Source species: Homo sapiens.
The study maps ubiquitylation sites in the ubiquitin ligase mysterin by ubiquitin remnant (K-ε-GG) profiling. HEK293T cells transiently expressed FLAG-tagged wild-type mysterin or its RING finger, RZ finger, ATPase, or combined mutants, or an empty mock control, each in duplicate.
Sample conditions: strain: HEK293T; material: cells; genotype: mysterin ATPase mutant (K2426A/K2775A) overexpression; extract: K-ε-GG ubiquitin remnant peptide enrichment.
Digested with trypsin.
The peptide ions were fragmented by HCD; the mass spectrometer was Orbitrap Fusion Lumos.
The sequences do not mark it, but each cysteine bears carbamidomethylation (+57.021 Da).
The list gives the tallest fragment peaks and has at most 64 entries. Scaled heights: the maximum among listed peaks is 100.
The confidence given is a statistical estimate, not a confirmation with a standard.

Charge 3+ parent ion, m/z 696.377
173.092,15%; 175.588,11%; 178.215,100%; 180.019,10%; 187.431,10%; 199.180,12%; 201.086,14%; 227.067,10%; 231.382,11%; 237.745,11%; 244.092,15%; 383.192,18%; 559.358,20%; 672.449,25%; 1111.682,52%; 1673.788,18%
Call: EAVTFDQANPTQILGK(gg)LK, 0.60; other, 0.40
Observed mass: 2086.109 Da
Identified fragments:
173.092,15% a2; 175.588,11% ?; 178.215,100% ?; 180.019,10% ?; 187.431,10% ?; 199.180,12% ?; 201.086,14% b2; 227.067,10% ?; 231.382,11% ?; 237.745,11% ?; 244.092,15% int. DQ; 383.192,18% b4-H2O; 559.358,20% y4; 672.449,25% y5; 1111.682,52% y9; 1673.788,18% ?